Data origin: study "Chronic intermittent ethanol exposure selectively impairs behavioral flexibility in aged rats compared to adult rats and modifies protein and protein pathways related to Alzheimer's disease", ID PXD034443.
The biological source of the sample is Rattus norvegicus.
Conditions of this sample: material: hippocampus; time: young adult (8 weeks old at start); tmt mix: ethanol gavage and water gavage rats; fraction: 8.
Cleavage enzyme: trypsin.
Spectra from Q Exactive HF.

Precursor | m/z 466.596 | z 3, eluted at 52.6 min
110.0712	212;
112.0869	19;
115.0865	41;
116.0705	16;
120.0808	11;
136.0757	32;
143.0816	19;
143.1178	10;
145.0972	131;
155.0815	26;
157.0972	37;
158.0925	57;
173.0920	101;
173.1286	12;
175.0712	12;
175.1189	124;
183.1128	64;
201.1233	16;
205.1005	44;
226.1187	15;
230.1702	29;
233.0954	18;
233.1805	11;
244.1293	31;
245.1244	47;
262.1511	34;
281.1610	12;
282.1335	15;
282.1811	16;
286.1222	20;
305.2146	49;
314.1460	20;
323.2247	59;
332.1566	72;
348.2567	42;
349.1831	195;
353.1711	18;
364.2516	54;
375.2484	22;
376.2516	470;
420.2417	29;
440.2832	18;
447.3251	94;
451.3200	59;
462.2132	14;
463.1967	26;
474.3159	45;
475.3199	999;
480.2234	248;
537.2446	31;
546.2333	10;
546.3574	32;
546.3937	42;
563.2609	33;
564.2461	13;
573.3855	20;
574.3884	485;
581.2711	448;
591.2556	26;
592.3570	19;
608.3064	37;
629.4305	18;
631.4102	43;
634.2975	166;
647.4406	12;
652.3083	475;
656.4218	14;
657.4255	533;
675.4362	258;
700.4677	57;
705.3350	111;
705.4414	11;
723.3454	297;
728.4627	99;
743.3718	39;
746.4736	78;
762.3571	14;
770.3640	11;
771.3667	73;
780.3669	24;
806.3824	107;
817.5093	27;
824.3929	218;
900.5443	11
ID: (+304.21)-AVVTAATMSSR - 99%
Modifications: a TMTpro tag on the N-terminus
Molecular formula: C52[13C]7H105N15[15N]2O19S
Cleavages seen: 10 of 10
Precursor neutral mass: 1396.766 Da
Stretches of unproven order: none
Labelled peaks:
b_2	475.3199
b_4-H2O	657.4255
b_3	574.3884
y_6	652.3083
b_1	376.2516
y_5	581.2711
y_7	723.3454
b_4	675.4362
y_4	480.2234
y_8	824.3929
y_3	349.1831
y_6-H2O	634.2975
int TA-CO	145.0972
y_1	175.1189
y_7-H2O	705.3350
y_8-H2O	806.3824
int TA	173.0920
b_5-H2O	728.4627
a_2	447.3251
b_5	746.4736
y_3-NH3	332.1566
int VT-H2O	183.1128
y_1-NH3	158.0925
intact tag	305.2146
y_2-NH3	245.1244
int TM-CO	205.1005
a_3	546.3937
a_1	348.2567
int AA-CO	115.0865
y_2	262.1511
y_5-H2O	563.2609
int TAA	244.1293
b_6	817.5093
y_4-NH3	463.1967
int TA-H2O	155.0815
int AA	143.0816
Imm-R-NH3	112.0869
int TM	233.0954
y_7-H2O++	353.1711
int VT	201.1233
int TAA-H2O	226.1187
y_5-H2O++	282.1335
y_4-H2O	462.2132
y_5-NH3	564.2461
int SS	175.0712
a_4	647.4406
int VT-CO	173.1286
b_7-H2O	900.5443